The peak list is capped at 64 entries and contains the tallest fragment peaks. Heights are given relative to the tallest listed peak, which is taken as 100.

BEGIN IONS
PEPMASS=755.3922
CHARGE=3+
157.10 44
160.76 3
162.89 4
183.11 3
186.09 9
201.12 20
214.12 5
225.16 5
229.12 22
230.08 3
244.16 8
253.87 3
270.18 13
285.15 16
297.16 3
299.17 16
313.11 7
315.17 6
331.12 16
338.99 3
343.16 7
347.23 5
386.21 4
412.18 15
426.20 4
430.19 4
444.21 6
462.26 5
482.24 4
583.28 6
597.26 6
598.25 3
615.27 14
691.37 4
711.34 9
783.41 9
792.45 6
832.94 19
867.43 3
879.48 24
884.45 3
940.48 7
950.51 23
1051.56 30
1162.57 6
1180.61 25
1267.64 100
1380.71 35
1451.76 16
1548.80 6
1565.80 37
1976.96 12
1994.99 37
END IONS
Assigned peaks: 347.23 (y3 +TVK); 462.26 (y4 +D); 792.45 (y7 +TTK); 879.48 (y8 +S); 950.51 (y9 +A); 1051.56 (y10 +T); 1180.61 (y11 +E); 1267.64 (y12 +S); 1380.71 (y13 +I); 1451.76 (y14 +A); 1565.80 (y15 +N); 783.41 (y15++); 832.94 (y16++ +V); 940.48 (y18++ +NT); 1994.99 (y19 +D); 157.10 (b2 +GV); 270.18 (b3 +I); 884.45 (b9); 1976.96 (y19-H2O); 583.28 (b6-NH3); 867.43 (b9-NH3); 183.11 (int(TV-H2O)); 186.09 (int(NA)); 201.12 (int(TV)); 214.12 (int(VN)); 229.12 (int(ID)); 230.08 (int(DN)); 285.15 (int(VNA)); 297.16 (int(NTV-H2O)); 299.17 (int(NAI)); 313.11 (int(DNT-H2O)); 315.17 (int(NTV)); 331.12 (int(DNT)); 343.16 (int(IDN)); 444.21 (int(IDNT))
Best candidate: GVIDNTVNAISETASTTKDTVK
Estimated confidence: 0.99
Molecular formula: C94H162N26O38; Explained intensity: 85%; Bonds covered: 15 of 21; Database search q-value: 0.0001; Source protein: Methyl-accepting transducer domain-containing protein (NVIE_028690, A0A060HKV1); Location: 83-104; Species: Nitrososphaera viennensis; Neutral mass: 2263.155 Da; Order not shown by the fragments: G1-V2, N5-T6, T16-K18, T20-K22

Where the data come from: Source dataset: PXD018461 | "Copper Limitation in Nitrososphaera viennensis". The sample analysed here came from Nitrososphaera viennensis EN76. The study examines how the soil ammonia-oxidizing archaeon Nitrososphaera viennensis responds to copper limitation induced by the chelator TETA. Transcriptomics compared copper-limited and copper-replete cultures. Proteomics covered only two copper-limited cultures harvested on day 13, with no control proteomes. Digestion was done with trypsin. Acquired on Q Exactive Plus. Where isotope peaks gave a fragment's charge, it was converted to its singly charged m/z.